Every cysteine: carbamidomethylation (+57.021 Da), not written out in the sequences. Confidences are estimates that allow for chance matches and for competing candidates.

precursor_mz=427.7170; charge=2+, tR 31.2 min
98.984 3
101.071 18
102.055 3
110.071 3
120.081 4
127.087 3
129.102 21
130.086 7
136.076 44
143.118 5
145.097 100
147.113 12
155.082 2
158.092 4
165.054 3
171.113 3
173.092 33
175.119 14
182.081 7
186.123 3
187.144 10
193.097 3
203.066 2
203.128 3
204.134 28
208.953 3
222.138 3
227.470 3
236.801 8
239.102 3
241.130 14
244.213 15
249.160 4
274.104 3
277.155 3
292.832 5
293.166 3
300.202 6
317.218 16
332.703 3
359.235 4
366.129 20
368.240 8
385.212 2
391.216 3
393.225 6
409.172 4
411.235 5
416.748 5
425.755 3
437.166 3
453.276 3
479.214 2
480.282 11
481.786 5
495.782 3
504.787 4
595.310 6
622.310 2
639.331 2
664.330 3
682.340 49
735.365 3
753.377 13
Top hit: TASDYLGK, near certain, 99%
Chemical formula: C37H59N9O14
Calculated monoisotopic mass: 853.4181 Da
Precursor error: +1.5 ppm
Bond coverage: 7 of 7
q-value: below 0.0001
Protein match: Heat shock protein 70 family (EHI_001950, C4M5K9)
Location: 144-151
Taxon: Entamoeba histolytica
Measured neutral mass: 853.419 Da
Fragment annotation:
129.102 y1-H2O
130.086 y1-NH3
136.076 immonium Y
143.118 internal LG-CO
145.097 a2
147.113 y1
155.082 b2-H2O
171.113 internal LG
173.092 b2
186.123 y2-H2O
203.066 internal SD
204.134 y2
249.160 internal YL-CO
274.104 internal ASD
277.155 internal YL
317.218 y3
366.129 internal SDY
437.166 internal ASDY
479.214 internal SDYL
480.282 y4
595.310 y5
664.330 y6-H2O
682.340 y6
735.365 y7-H2O
753.377 y7

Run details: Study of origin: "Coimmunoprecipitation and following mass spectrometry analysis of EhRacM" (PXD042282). Sampled organism(s): Entamoeba histolytica HM-1:IMSS. The sample was digested using trypsin. Spectrometer: Orbitrap Fusion Lumos.